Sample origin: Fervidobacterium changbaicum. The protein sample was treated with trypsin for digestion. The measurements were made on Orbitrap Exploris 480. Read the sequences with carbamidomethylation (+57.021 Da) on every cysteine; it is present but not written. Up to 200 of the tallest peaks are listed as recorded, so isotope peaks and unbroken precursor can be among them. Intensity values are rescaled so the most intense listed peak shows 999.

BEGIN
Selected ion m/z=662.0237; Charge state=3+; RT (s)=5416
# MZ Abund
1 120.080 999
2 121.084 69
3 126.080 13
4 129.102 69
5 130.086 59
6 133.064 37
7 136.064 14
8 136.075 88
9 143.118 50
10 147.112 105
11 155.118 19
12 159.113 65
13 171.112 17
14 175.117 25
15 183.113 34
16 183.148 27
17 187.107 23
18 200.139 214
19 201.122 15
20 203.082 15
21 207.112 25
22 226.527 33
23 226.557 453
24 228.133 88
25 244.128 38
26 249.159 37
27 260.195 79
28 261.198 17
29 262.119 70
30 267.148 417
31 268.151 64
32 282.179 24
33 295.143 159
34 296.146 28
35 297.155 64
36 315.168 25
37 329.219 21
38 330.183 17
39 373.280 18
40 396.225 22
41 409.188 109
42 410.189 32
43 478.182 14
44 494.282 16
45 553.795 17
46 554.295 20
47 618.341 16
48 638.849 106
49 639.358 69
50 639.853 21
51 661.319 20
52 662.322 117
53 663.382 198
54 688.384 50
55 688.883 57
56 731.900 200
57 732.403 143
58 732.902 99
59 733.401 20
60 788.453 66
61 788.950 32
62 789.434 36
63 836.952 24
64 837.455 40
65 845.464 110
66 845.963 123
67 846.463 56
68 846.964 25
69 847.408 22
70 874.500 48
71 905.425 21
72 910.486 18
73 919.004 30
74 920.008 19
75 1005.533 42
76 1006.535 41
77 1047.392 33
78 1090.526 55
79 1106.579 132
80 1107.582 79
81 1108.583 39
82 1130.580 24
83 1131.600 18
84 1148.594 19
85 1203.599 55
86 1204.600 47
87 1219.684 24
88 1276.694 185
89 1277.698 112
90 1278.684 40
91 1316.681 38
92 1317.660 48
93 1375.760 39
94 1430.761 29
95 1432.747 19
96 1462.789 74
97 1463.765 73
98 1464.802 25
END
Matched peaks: {"147.11": "y1 +K", "260.20": "y2 +L", "373.28": "y3 +L", "874.50": "y7", "1005.53": "y8 +M", "1106.58": "y9 +T", "553.80": "y9(2+)", "1219.68": "y10 +I", "1276.69": "y11 +G", "638.85": "y11(2+)", "1375.76": "y12 +V", "688.38": "y12(2+)", "1462.79": "y13 +S", "731.90": "y13(2+)", "845.46": "y15(2+) +NI", "919.00": "y16(2+) +F", "295.14": "b2 +FF", "409.19": "b3 +N", "129.10": "y1-18", "130.09": "y1-17", "836.95": "y15-17(2+)", "910.49": "b16-18(2+)", "267.15": "a2", "143.12": "GI-28 internal", "159.11": "SV-28 internal", "171.11": "GI internal", "183.11": "IS-18 internal", "187.11": "SV internal", "200.14": "NI-28 internal", "201.12": "IS internal", "228.13": "NI internal", "244.13": "SVG internal", "262.12": "FN internal", "297.16": "NIS-18 internal", "315.17": "NIS internal", "120.08": "imm(F)", "121.08": "imm(F)+i", "261.20": "y2+i", "268.15": "a2+i", "296.15": "b2+i", "410.19": "b3+i", "554.30": "y9(2+)+i", "688.88": "y12(2+)+i", "732.40": "y13(2+)+i", "732.90": "y13(2+)+2i", "733.40": "y13(2+)+3i", "837.46": "y15-17(2+)+i", "845.96": "y15(2+)+i", "846.46": "y15(2+)+2i", "846.96": "y15(2+)+3i", "1006.54": "y8+i", "1107.58": "y9+i", "1108.58": "y9+2i", "1277.70": "y11+i"}
Best match: FFNISVGITMSREELLK (99%)
Precursor error: -0.3 ppm; Intensity explained: 70%; Protein: Vitamin B12-dependent ribonucleotide reductase (CBS1_01785, A0ABX5QQ49); Protein positions: 249-265